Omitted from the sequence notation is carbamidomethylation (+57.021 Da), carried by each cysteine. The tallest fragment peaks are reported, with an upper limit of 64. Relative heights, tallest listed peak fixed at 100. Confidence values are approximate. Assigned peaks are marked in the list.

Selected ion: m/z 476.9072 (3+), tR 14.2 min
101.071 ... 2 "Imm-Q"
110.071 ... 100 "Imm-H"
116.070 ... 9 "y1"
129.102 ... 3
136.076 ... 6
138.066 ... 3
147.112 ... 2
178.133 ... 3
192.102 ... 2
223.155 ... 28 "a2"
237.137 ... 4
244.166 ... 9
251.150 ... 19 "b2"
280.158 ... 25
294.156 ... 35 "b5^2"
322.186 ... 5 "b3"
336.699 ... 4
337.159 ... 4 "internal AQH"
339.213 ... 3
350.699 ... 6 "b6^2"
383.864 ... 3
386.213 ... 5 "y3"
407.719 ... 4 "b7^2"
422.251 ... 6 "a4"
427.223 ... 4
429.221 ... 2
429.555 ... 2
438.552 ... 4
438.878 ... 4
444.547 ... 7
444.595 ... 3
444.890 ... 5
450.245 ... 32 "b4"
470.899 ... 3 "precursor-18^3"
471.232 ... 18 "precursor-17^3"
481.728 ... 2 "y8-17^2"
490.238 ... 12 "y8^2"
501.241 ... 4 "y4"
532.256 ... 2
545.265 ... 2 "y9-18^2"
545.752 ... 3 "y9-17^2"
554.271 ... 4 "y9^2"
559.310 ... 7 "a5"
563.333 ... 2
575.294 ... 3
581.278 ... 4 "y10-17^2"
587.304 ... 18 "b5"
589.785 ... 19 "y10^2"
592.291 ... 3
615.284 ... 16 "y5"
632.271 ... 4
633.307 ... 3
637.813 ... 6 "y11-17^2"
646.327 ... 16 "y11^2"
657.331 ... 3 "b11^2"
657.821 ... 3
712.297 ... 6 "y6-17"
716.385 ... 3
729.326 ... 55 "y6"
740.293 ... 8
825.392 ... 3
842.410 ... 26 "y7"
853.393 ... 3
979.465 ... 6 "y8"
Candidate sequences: {"HLAQHLNNDRNP": "confident, 99%"}
Modifications: none | Elemental formula: C59H93N23O19 | Calculated monoisotopic mass: 1427.7018 Da | Bonds covered: 10 of 11 | Source protein: Semenogelin-1 (SEMG1, P04279) | Position in protein: 448-459 | Species: Homo sapiens | Precursor neutral mass: 1427.700 Da | Residues whose order the peaks leave open: R10-N11

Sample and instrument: The specimen is from Homo sapiens. The spectra were recorded with HCD fragmentation.